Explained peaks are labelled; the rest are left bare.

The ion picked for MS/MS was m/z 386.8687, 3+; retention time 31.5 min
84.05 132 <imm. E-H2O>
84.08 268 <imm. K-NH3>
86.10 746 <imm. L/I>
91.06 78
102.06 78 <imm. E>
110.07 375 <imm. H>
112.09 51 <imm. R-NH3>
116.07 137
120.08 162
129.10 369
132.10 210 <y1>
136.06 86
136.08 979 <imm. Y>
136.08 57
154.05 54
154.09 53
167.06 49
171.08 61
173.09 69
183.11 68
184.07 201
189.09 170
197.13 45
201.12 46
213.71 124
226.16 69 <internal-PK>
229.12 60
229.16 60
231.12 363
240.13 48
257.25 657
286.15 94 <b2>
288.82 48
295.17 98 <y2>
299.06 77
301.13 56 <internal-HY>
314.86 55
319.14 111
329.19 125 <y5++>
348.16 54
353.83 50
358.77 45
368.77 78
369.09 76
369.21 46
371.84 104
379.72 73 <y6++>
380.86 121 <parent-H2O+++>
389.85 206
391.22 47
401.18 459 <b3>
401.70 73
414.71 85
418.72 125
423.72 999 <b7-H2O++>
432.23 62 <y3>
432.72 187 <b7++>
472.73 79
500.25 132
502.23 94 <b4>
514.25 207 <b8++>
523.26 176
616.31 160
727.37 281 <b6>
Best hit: REDTPKHYL
Certainty: firm
Modifications: none
Theoretical neutral mass: 1157.5829 Da
Share of listed intensity explained: 54%
Backbone bonds with an ion: 6 of 8
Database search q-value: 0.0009
Organism: Homo sapiens
Observed mass: 1157.584 Da

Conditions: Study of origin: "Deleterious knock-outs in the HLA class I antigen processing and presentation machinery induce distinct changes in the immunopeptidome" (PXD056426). The sample under study is from Homo sapiens. Digestion: none; peptides measured without protease treatment. Fragmentation was carried out by HCD, with Q Exactive HF as the instrument.